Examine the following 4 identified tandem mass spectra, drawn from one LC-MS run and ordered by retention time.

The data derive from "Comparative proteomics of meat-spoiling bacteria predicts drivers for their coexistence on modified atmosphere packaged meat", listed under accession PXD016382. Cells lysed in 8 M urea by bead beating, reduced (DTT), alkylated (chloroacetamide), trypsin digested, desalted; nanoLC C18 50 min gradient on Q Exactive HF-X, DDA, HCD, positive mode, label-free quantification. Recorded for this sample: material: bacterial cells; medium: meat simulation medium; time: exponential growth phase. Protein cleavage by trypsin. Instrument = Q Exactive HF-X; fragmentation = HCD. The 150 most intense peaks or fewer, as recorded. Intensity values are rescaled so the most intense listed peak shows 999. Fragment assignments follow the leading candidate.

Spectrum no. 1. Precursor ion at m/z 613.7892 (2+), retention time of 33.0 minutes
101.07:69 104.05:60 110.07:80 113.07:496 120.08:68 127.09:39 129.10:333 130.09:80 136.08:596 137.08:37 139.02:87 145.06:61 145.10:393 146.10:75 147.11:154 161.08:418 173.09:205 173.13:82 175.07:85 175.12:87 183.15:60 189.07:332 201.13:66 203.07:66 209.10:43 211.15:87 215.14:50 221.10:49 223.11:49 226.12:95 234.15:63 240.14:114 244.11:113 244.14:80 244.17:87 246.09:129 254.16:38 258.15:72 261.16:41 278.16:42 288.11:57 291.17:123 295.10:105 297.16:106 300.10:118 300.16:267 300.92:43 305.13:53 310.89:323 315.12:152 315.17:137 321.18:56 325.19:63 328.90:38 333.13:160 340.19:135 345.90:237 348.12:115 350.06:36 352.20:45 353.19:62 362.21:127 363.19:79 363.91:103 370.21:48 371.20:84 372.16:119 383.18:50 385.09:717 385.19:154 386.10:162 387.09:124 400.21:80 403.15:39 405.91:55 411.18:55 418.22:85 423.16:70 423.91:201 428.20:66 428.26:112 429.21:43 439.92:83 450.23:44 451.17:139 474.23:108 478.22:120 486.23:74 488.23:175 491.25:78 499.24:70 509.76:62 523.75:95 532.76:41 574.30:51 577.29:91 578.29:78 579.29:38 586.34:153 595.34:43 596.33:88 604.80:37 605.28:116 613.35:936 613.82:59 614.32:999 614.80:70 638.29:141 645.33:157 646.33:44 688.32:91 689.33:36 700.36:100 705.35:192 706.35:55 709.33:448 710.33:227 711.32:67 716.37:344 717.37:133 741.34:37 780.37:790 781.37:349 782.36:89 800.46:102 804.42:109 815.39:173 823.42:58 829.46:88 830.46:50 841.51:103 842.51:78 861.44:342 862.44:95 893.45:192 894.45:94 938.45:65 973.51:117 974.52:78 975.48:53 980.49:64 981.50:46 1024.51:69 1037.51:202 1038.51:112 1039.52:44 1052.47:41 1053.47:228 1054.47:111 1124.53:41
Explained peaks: y1 +K 147.11, y2 +S 234.15, y3 +G 291.17, y4 +A 362.21, y5 +E 491.25, y6 +M[+15.9949] 638.29, y7 +A 709.33, y8 +A 780.37, y9 +I 893.45, y10 +S 980.49, y11 +G 1037.51, b2 +GM 189.07, b3 +G 246.09, b4 +S 333.13, y1-H2O 129.10, y1-NH3 130.09, y7-CH4SO 645.33, y8-CH4SO 716.37, y9-CH4SO 829.46, y11-CH4SO 973.51, b4-H2O 315.12, b5-H2O 428.20, b6-H2O 499.24, a2 161.08, a4 305.13, internal-GSI-H2O 240.14, internal-GSI 258.15, internal-AM[+15.9949]E 348.12, immonium M 104.05, y7-CH4SO isotope 646.33, y7 isotope 710.33, y8-CH4SO isotope 717.37, y8 isotope 781.37, y9-CH4SO isotope 830.46, y9 isotope 894.45, y10 isotope 981.50, y11 isotope 1038.51, y11 2nd isotope 1039.52
Candidate peptides:
- GMGSIAAM[+15.9949]EAGSK at M+1, 0.99

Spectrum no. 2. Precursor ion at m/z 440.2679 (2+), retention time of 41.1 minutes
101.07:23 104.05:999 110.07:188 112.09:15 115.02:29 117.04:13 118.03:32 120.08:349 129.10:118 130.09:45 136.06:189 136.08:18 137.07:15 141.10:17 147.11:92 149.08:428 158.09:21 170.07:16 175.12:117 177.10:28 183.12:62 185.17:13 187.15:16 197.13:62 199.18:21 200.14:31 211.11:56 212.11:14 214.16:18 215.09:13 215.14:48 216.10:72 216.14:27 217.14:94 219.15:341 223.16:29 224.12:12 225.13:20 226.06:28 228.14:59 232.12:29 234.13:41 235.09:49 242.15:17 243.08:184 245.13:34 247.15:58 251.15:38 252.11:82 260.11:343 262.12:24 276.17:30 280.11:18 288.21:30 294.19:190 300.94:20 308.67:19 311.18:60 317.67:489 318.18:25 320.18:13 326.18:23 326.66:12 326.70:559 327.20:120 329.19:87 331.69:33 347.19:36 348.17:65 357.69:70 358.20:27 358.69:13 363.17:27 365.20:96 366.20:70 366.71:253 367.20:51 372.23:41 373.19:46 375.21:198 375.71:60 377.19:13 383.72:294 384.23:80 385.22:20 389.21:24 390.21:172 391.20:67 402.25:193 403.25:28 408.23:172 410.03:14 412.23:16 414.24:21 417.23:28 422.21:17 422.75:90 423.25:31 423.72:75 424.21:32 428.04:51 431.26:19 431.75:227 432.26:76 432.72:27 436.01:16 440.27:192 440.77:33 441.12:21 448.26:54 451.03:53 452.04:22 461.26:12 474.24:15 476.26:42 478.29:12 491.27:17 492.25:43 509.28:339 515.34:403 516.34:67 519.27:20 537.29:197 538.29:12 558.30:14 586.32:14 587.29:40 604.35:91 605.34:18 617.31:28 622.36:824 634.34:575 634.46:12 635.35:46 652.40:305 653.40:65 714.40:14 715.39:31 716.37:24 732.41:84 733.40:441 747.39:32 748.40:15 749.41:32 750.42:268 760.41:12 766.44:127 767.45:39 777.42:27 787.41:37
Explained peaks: y1 +R 175.12, y2 +L 288.21, y3 +N 402.25, y4 +L 515.34, y5 +H 652.40, y5++ 326.70, y6 +N 766.44, y6++ 383.72, b2 +IN 228.14, b3 +H 365.20, b4 +L 478.29, y1-NH3 158.09, y6-NH3 749.41, y6-NH3++ 375.21, b2-NH3 211.11, b3-H2O 347.19, b3-NH3 348.17, b4-NH3 461.26, a2 200.14, p-H2O++ 431.26, p-NH3++ 431.75, p++ 440.27, immonium H 110.07, immonium R-NH3 112.09, y5++ isotope 327.20, y6-NH3++ isotope 375.71, y6++ isotope 384.23, y3 isotope 403.25, p-NH3++ isotope 432.26, p++ isotope 440.77, y4 isotope 516.34, y5 isotope 653.40, y6 isotope 767.45
Candidate peptides:
- INHLNLR, 0.99

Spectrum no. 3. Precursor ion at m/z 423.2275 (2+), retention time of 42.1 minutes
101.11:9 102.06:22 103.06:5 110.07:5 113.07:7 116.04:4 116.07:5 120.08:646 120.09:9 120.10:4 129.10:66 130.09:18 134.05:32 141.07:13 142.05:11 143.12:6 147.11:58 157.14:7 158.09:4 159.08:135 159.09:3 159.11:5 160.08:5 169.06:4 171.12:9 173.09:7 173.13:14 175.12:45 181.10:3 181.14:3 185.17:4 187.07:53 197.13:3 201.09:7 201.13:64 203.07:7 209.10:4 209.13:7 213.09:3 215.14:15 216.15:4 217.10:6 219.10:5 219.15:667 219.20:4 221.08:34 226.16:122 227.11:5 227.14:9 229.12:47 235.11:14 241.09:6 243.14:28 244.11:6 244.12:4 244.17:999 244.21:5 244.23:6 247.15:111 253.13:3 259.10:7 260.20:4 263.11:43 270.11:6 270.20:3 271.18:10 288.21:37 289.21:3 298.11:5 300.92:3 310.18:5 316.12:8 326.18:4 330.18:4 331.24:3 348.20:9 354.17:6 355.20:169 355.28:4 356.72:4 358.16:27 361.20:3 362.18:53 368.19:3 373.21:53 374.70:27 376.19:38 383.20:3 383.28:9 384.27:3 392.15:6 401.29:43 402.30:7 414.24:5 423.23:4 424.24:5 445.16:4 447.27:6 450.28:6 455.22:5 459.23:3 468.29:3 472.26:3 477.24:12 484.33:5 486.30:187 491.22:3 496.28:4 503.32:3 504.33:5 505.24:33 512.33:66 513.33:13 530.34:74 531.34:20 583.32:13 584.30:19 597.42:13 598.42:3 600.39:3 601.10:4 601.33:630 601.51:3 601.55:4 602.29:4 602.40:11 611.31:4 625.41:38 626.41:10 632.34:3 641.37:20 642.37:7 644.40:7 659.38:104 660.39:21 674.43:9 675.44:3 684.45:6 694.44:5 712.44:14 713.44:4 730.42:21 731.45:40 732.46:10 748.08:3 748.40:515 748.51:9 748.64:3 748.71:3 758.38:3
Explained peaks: y1 +R 175.12, y2 +L 288.21, y3 +I 401.29, y4 +E 530.34, y5 +E 659.38, y6 +A 730.42, b2 +N[+0.9840]A 187.07, b3 +E 316.12, b4 +E 445.16, y1-NH3 158.09, y2-H2O 270.20, y2-NH3 271.18, y3-H2O 383.28, y3-NH3 384.27, y4-H2O 512.33, y5-H2O 641.37, b2-H2O 169.06, b3-H2O 298.11, a2 159.08, p++ 423.23, immonium E 102.06, a2 isotope 160.08, y2 isotope 289.21, y3 isotope 402.30, y4-H2O isotope 513.33, y4 isotope 531.34, y5-H2O isotope 642.37
Candidate peptides:
- N[+0.9840]AEEILR, 0.90

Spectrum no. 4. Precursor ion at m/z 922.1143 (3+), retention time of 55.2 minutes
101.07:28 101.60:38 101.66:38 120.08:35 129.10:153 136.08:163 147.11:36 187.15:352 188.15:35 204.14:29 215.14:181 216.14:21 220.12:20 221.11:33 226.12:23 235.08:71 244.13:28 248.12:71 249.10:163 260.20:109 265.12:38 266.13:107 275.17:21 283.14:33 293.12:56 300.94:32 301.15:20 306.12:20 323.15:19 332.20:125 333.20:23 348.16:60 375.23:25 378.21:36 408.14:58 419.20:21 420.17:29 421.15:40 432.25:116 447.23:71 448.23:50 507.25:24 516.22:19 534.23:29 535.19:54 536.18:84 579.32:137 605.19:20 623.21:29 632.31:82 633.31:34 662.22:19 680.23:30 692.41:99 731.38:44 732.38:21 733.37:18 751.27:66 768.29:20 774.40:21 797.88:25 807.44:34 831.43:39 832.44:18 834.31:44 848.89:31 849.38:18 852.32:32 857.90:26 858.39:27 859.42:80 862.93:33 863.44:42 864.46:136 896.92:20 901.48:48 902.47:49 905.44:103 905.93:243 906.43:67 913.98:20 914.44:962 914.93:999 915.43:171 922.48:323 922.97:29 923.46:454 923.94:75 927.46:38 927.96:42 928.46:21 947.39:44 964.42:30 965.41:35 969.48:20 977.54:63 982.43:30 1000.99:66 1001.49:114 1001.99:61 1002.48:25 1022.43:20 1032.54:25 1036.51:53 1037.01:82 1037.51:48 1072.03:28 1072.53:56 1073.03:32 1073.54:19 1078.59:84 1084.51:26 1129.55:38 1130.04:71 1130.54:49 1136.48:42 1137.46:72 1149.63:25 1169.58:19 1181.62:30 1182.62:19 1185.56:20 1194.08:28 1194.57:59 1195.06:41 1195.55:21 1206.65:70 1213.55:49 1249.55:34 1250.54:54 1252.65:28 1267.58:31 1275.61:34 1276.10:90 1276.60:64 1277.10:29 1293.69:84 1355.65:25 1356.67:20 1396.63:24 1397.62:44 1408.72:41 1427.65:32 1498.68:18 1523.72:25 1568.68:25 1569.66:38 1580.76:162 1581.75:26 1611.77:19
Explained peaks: y1 +K 147.11, y2 +G 204.14, y3 +A 275.17, y4 +G 332.20, y5 +N[+0.9840] 447.23, y7 +GQ 632.31, y8 +V 731.38, y10 +GI 901.48, y11 +M 1032.54, y12 +H 1169.58, y14 +GE 1355.65, y16 +QQ 1611.77, y17++ +L 862.93, y18++ +E 927.46, y19++ +F 1000.99, y20++ +A 1036.51, y21++ +A 1072.03, y22++ +D 1129.55, y24++ +YE 1275.61, b2 +TL 215.14, b3 +Y 378.21, b4 +E 507.25, y1-H2O 129.10, y16-NH3++ 797.88, y23-NH3++ 1185.56, b15-H2O++ 857.90, a2 187.15, internal-AFE 348.16, internal-YED 408.14, internal-AAFE 419.20, immonium Q 101.07, immonium F 120.08, immonium Y 136.08, a2 isotope 188.15, b2 isotope 216.14, y4 isotope 333.20, y7 isotope 633.31, y8 isotope 732.38, b15-H2O++ isotope 858.39, y17++ isotope 863.44, y18++ isotope 927.96, y18++ 2nd isotope 928.46, y19++ isotope 1001.49, y19++ 2nd isotope 1001.99, y20++ isotope 1037.01, y20++ 2nd isotope 1037.51, y21++ isotope 1072.53, y21++ 2nd isotope 1073.03, y21++ 3rd isotope 1073.54, y22++ isotope 1130.04, y22++ 2nd isotope 1130.54, y24++ isotope 1276.10, y24++ 2nd isotope 1276.60, y24++ 3rd isotope 1277.10
Candidate peptides:
- TLYEDAAFELQQGEHMGIVGQN[+0.9840]GAGK, 0.99